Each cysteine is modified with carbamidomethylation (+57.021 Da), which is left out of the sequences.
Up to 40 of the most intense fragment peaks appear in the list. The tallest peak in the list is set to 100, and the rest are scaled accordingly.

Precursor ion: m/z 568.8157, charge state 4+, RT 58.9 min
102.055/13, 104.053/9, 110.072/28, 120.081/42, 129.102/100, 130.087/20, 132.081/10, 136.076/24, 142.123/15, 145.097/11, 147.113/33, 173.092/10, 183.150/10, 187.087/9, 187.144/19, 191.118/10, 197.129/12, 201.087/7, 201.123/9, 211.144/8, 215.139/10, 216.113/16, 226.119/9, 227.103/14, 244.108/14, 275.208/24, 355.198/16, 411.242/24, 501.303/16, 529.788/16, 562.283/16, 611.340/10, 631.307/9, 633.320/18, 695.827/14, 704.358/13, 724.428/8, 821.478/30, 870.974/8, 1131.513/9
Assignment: ITAFVVERSFGGVTHGLPEKK (0.90)
PTMs: none
Precursor mass error: -1.7 ppm
From protein: Very long-chain specific acyl-CoA dehydrogenase, mitochondrial (Acadvl, P50544)
Protein positions: 280-300
Order taken from the database: I1-T2, A3-V5, V6-L17, P18-E19
Ion assignments: imm(E) 102.055, imm(H) 110.072, imm(F) 120.081, y(1)-H2O 129.102, y(1)-NH3 130.087, y(1) 147.113, a(2) 187.144, b(2)-H2O 197.129, b(2) 215.139, y(2) 275.208, int PEK 355.198, y(4) 501.303, y(16)++ 870.974

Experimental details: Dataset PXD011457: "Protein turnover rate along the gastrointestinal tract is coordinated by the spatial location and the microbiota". The sample is from Mus musculus. Sample details: fraction: SAX fraction pH 3. Digestion: trypsin. Fragmentation was carried out by HCD.